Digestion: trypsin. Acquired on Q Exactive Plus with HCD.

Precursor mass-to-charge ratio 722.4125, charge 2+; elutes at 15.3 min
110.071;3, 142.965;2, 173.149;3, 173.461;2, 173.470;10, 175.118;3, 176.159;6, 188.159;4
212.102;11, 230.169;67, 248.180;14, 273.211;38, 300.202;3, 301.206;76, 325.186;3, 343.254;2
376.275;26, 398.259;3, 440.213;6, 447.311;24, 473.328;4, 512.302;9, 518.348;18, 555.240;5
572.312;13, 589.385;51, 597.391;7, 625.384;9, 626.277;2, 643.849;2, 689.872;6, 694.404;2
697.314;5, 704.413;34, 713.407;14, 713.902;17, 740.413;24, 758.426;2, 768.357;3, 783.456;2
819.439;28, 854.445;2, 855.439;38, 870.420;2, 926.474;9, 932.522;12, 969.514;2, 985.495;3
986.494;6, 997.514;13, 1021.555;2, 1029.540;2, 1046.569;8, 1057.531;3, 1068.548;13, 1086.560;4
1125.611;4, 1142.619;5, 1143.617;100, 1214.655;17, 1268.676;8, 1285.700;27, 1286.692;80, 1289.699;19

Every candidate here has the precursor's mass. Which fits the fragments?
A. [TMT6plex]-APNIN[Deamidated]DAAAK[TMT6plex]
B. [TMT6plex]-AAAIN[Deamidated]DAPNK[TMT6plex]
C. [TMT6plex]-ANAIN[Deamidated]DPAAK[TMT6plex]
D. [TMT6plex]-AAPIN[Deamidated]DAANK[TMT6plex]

A.

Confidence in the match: firm
Assignments: internal PN = 212.102; intact tag = 230.169; a(1) = 273.211; b(1) = 301.206; internal PNI = 325.186; y(1) = 376.275; b(2) = 398.259; internal PNIN[Deamidated] = 440.213; y(2) = 447.311; b(3) = 512.302; y(3) = 518.348; internal PNIN[Deamidated]D = 555.240; y(9)²⁺ = 572.312; y(4) = 589.385; a(4) = 597.391; b(4) = 625.384; internal PNIN[Deamidated]DA = 626.277; y(5) = 704.413; prec-H2O²⁺ = 713.407; prec-NH3²⁺ = 713.902; b(5) = 740.413; y(6) = 819.439; b(6) = 855.439; b(7) = 926.474; y(7) = 932.522; a(8) = 969.514; b(8) = 997.514; y(8)-NH3 = 1029.540; y(8) = 1046.569; b(9) = 1068.548; y(9)-H2O = 1125.611; y(9) = 1143.617